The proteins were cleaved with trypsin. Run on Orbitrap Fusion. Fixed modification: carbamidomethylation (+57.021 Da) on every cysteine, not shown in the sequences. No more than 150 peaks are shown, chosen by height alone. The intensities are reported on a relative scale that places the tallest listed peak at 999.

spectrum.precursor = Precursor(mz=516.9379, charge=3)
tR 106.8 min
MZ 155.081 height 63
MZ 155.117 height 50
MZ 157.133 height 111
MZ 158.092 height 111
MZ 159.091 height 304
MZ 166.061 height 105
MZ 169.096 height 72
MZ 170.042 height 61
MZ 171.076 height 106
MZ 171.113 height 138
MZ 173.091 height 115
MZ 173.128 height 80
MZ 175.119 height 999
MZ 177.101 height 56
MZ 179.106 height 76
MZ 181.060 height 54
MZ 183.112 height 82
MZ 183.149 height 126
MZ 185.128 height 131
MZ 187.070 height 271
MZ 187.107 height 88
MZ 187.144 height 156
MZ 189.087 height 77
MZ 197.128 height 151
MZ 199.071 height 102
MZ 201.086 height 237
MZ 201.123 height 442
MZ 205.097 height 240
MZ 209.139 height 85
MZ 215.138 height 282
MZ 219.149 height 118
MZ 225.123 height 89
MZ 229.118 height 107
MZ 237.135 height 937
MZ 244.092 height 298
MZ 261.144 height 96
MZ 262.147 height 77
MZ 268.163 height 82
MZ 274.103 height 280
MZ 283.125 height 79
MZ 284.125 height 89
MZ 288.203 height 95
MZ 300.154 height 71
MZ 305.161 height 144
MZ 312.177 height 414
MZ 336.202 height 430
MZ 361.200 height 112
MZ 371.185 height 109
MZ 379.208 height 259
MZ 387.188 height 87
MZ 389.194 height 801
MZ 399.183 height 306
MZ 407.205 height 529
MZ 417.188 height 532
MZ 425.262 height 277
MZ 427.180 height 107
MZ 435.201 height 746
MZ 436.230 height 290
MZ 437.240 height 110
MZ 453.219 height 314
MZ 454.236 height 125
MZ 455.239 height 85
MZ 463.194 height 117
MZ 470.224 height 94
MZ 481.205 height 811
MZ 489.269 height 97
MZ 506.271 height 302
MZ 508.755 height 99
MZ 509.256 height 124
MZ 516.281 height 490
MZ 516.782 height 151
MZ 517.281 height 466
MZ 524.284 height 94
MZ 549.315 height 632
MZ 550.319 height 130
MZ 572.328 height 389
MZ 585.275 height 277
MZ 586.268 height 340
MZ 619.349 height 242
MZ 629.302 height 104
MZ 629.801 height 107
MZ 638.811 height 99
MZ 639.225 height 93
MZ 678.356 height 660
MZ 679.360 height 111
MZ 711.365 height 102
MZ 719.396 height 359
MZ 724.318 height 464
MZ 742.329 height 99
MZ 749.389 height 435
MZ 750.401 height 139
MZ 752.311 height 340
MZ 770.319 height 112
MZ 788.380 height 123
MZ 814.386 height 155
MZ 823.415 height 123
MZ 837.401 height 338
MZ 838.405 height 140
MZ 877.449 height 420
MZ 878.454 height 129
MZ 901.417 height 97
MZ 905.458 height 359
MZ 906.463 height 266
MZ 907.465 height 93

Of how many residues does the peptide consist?
The peptide is 15 residues long.

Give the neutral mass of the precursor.
1547.792 Da, i.e. (m/z − 1.00728) × 3.

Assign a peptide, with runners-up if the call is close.
* SGELATLGAAELNFR [99%]

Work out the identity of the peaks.
158.092 → y1-NH3
175.119 → y1
274.103 → b3
305.161 → y2-NH3
387.188 → b4
436.230 → y3
549.315 → y4
550.319 → y4 iso1
678.356 → y5
679.360 → y5 iso1
711.365 → b8-H2O
749.389 → y6
877.449 → y8
878.454 → y8 iso1
Further peaks fit a co-eluting peptide: VHVTSIFGADQGEFFIHR (4+), giving b2 237.135, y2 312.177, b3 336.202, y3 425.262, b5 524.284, y4 572.328, y5 719.396, y7 905.458